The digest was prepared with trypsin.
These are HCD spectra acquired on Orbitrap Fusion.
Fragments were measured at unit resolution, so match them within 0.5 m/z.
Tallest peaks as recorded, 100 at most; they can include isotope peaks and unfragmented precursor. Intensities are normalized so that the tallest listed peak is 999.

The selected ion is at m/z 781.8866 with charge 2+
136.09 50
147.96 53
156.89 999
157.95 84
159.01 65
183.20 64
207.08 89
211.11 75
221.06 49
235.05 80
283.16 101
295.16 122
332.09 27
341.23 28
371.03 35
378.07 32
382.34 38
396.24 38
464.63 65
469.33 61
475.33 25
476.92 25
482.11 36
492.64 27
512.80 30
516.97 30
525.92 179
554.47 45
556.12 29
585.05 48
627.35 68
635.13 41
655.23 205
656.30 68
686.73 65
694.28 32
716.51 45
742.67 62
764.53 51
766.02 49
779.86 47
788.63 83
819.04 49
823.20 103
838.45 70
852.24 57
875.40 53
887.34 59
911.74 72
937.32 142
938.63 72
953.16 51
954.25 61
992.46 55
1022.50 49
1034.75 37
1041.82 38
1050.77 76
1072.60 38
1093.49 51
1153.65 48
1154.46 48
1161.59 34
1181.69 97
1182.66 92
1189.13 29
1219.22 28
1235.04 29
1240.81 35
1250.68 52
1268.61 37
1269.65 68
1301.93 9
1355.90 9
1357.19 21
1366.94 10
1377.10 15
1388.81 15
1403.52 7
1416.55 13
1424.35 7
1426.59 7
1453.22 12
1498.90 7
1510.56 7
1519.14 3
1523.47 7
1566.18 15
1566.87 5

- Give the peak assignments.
  147.96 y1+ +E
295.16 y2+ +F
556.12 b5+
655.23 b6+ +V
823.20 b8+ +PA
937.32 b9+ +N
525.92 b10++ +L
1181.69 b11+ +M
1268.61 b12+ +S
156.89 b2-H2O+
1250.68 b12-H2O+
627.35 a6+
1022.50 a10+
1153.65 a11+
656.30 b6+ M+1

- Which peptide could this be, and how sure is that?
  SSRPQVPANLMSFE
Conf.: 99%

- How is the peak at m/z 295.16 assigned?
  mz=295.16; ion=y2+; description=the last 2 residues (FE), charge 1+

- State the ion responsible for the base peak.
  m/z 156.89, ion b2-H2O+, the first 2 residues (SS), charge 1+ after loss of water.

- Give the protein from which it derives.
  Ras-specific guanine nucleotide-releasing factor RalGPS1 (Ralgps1, A2AR50), residues 572 to 585.

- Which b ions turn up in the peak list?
  b5, b6, b8, b9, b10, b11 and b12.